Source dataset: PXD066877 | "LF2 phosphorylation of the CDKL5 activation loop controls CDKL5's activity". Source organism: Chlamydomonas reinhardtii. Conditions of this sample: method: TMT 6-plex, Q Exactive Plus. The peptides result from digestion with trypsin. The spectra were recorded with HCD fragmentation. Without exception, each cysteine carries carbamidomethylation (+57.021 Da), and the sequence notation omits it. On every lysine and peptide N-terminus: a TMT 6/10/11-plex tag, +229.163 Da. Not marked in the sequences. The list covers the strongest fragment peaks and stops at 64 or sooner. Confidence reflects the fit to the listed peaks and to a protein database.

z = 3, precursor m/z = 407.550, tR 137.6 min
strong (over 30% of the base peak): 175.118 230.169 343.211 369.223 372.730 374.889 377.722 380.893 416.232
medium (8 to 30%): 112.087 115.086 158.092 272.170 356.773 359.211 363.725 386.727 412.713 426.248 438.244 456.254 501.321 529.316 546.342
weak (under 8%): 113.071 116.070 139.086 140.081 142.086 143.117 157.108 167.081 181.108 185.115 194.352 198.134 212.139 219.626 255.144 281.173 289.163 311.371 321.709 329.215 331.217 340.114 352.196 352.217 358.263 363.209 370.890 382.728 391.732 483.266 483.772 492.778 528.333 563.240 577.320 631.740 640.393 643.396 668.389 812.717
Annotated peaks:
ion	m/z
immonium R-NH3	112.087
y1-H2O	157.108
y1-NH3	158.092
y1	175.118
y3²⁺	185.115
y4-H3PO4²⁺	219.626
intact tag	230.169
y2-NH3	255.144
y2	272.170
a1	331.217
b4²⁺	343.211
y3-NH3	352.196
b1	359.211
y3	369.223
prec-H3PO4³⁺	374.889
b5-H3PO4²⁺	377.722
y7-H3PO4²⁺	382.728
b2	416.232
b6-H3PO4²⁺	426.248
y4-H3PO4	438.244
a3	501.321
b3	529.316
b4-NH3	668.389
Top hit: EGLRS[+79.9663]PPR
Confidence in the match: confident, 99%
Next best: none found
Mods: phosphorylation on S5
Chemical formula: C46[13C]4H87N15[15N]O17P
Matched intensity: 57%
Bond coverage: 7 of 7
Organism: Chlamydomonas reinhardtii